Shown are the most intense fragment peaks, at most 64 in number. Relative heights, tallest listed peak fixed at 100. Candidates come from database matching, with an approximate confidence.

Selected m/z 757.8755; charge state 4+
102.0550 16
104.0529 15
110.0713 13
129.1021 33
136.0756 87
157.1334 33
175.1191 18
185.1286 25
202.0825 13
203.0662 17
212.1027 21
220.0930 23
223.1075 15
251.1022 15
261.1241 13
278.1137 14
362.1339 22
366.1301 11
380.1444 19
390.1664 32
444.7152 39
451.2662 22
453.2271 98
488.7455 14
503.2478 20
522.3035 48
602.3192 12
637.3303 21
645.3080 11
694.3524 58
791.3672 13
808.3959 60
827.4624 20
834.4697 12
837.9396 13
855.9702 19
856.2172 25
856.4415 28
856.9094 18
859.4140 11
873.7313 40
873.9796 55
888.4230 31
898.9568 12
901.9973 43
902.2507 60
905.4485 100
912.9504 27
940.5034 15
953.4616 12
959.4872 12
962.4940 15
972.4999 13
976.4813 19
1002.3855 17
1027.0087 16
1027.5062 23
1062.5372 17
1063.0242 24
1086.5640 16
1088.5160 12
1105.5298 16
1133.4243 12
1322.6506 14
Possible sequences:
  YSELTEEDKKVPYEIVEAPNGDAYIR (0.99)
PTMs: none; Formula: C135H206N32O47; Theoretical neutral mass: 3027.4713 Da; Precursor error: +0.5 ppm; Backbone bonds with an ion: 13 of 25; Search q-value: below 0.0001; Source protein: Chaperone protein DnaK (dnaK, B2UKV6); Residues: 77-102; Taxon: Akkermansia muciniphila; Precursor neutral mass: 3027.473 Da
Matched peaks: {"102.0550": "immonium E", "136.0756": "immonium Y", "175.1191": "y1", "212.1027": "int(PN)", "223.1075": "a2", "251.1022": "b2", "261.1241": "int(PY)", "362.1339": "b3-H2O", "380.1444": "b3", "390.1664": "int(PYE)", "444.7152": "y8-NH3++", "451.2662": "y3", "453.2271": "y8++", "488.7455": "y9++", "503.2478": "int(PYEI)", "522.3035": "y4", "602.3192": "int(PYEIV)", "637.3303": "y5", "694.3524": "y6", "791.3672": "y7-NH3", "808.3959": "y7", "888.4230": "y8-NH3", "905.4485": "y8", "912.9504": "b15++", "976.4813": "y9", "1027.0087": "b17++", "1027.5062": "b17++ iso1", "1105.5298": "y10", "1322.6506": "b11"}

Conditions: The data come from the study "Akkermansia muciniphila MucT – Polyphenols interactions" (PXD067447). The sample was sourced from Akkermansia muciniphila ATCC BAA-835. Conditions of this sample: strain: MucT (ATCC BAA-835); material: cells; medium: basal medium; treatment: vehicle control; time: 21 h. Proteins were subjected to digestion with trypsin. Tandem mass spectra were obtained on Orbitrap Exploris 480 by means of HCD fragmentation.